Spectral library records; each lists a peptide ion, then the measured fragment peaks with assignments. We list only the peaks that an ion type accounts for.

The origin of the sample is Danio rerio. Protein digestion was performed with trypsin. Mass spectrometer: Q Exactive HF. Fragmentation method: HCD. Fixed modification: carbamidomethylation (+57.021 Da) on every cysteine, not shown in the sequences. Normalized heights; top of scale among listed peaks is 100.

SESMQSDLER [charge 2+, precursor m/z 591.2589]
175.119 37 y1
189.087 62 a2
217.082 68 b2
286.105 20 b3-H2O
304.115 32 b3
417.246 21 y3
532.271 12 y4
619.304 57 y5
729.353 14 y6-H2O
730.336 18 y6-NH3
878.404 35 y7
965.438 100 y8
Confidence: very high, 99%

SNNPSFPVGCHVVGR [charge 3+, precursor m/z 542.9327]
110.072 19 immonium H
120.081 48 immonium F
167.082 15 int PS-H2O
169.133 39 int PV-CO
175.119 17 y1
184.072 6 b2-H2O
185.056 17 b2-NH3
185.093 17 int PS
197.129 39 int PV
202.083 68 b2
212.104 13 int NP
232.141 11 y2
299.099 12 b3-NH3
314.151 17 int PSF-H2O
331.211 12 y3
332.162 9 int PSF
392.699 13 y7(2+)
430.278 13 y4
437.894 10 y12(3+)
442.235 8 y8(2+)
482.242 13 y9-NH3(2+)
490.759 100 y9(2+)
564.296 28 y10(2+)
567.338 8 y5
656.339 34 y12(2+)
784.389 40 y7
883.453 11 y8
980.509 88 y9
1127.574 7 y10
1214.619 8 y11
Confidence: very high, 99%